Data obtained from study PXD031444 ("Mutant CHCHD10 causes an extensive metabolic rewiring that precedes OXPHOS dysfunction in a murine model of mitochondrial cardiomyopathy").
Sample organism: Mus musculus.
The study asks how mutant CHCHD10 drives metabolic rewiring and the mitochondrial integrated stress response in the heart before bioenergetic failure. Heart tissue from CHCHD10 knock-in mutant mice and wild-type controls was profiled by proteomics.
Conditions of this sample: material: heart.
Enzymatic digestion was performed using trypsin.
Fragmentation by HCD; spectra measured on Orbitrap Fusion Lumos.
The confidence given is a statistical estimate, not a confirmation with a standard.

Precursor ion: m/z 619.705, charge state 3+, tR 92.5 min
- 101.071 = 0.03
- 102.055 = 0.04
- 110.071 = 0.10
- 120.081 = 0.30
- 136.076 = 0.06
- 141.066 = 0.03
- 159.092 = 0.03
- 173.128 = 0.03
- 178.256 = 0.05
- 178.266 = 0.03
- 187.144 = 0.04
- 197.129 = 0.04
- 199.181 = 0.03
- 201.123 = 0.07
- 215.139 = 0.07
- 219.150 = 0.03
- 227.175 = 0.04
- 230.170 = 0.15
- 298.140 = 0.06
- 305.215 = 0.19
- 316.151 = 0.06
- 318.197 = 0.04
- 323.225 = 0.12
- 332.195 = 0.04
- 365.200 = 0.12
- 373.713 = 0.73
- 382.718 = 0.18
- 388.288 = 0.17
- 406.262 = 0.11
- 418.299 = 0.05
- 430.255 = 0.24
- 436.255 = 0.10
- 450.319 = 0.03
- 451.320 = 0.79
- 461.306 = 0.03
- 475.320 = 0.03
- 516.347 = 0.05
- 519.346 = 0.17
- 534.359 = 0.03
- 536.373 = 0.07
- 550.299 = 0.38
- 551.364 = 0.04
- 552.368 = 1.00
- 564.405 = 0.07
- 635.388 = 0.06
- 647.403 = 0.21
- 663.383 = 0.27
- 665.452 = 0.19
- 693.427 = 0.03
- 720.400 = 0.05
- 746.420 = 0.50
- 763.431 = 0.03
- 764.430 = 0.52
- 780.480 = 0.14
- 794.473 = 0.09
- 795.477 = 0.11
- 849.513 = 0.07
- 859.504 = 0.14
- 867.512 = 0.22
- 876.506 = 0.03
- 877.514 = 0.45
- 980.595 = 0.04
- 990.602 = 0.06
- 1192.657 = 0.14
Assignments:
* 451.32 = y1 +K(tmtpro)
* 552.37 = y2 +T
* 665.45 = y3 +I
* 780.48 = y4 +D
* 867.51 = y5 +S
* 980.60 = y6 +L
* 436.26 = b1 +(tmtpro)-M
* 550.30 = b2 +N
* 663.38 = b3 +I
* 764.43 = b4 +T
* 877.51 = b5 +L
* 990.60 = b6 +L
* 1192.66 = b8 +SD
* 534.36 = y2-H2O
* 746.42 = b4-H2O
* 859.50 = b5-H2O
* 635.39 = a3
* 173.13 = LS-CO internal
* 187.14 = IT-CO internal
* 197.13 = IT-H2O internal
* 199.18 = LL-CO internal
* 201.12 = LS internal
* 215.14 = IT internal
* 227.18 = LL internal
* 298.14 = LSD-H2O internal
* 316.15 = LSD internal
* 305.22 = whole tag
Assignment: (tmtpro)-MNITLLSDITK(tmtpro), 99%
Modifications: a TMTpro tag on the N-terminus and a TMTpro tag on K11; Calculated monoisotopic mass: 1856.0938 Da; Cleavages seen: 10 of 10; Neutral mass: 1856.093 Da; Cleavage: one end was not made by the enzyme